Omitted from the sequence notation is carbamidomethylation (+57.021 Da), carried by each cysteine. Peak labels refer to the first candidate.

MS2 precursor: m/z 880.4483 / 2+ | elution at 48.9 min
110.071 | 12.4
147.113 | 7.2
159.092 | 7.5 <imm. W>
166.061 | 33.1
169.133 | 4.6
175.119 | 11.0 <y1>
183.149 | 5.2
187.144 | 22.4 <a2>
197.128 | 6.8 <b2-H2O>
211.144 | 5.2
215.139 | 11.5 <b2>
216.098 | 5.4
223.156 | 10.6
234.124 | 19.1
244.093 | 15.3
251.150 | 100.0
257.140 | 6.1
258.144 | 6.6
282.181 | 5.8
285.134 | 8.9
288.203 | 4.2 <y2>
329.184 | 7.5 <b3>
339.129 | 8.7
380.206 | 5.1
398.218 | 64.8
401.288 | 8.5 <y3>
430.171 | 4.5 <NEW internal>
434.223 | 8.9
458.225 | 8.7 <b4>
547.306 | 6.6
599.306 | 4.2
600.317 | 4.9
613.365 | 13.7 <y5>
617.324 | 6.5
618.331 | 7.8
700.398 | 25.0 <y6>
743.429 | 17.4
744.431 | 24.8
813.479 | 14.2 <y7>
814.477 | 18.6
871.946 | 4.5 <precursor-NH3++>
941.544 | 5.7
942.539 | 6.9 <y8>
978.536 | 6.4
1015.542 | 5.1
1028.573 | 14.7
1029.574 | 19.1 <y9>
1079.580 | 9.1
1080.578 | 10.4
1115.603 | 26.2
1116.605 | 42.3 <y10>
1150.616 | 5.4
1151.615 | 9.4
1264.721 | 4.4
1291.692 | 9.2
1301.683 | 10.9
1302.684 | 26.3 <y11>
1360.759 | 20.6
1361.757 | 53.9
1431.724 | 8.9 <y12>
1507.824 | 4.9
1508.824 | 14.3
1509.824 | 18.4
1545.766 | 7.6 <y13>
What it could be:
- TLNEWSSQ(deam)ISPDLIR	uncertain
- TLNEWSSQISPDLIR at M+1	outside chance
The 1 Da shift has two readings: isotope or deamidation.

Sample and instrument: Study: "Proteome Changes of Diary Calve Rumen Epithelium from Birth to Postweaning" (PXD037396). The origin of the sample is Bos taurus. The sample: strain: Holstein; material: rumen epithelium. Digest: trypsin. The instrument was Q Exactive HF, and the fragmentation method was HCD.